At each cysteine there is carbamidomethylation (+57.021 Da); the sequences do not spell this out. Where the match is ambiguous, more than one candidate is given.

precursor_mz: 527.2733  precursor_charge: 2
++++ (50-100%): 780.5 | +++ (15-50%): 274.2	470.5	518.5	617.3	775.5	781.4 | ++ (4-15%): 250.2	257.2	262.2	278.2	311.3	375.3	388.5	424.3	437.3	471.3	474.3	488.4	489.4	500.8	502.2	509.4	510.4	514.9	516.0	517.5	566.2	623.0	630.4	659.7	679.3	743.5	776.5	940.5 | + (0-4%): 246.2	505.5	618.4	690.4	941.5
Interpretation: ICYEILSR
Reliability: 0.99
Not ruled out: none
Chemical formula: C46H76N12O14S
Monoisotopic mass: 1052.5325 Da
Matched intensity: 62%
Backbone bonds with an ion: 6 of 7
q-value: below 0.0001
Measured neutral mass: 1052.532 Da
Marked peaks: 262.2 y2, 375.3 y3, 488.4 y4, 617.3 y5, 780.5 y6, 940.5 y7, 274.2 b2, 437.3 b3, 566.2 b4, 679.3 b5, 257.2 b2-NH3, 246.2 a2, 518.5 precursor-H2O++, 618.4 y5 13C, 781.4 y6 13C, 941.5 y7 13C

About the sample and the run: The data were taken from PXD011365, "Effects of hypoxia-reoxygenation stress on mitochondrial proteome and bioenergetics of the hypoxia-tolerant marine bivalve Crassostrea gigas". Sample source (organism): Magallana gigas. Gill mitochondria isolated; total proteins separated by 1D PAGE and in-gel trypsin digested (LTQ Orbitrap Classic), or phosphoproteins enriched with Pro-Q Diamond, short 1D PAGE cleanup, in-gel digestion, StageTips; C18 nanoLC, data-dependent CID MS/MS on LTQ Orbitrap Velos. Conditions of this sample: material: gill mitochondria; extract: phosphoprotein-enriched mitochondrial proteins. Digestion of the proteins employed trypsin. Fragment tolerance: 0.5 m/z.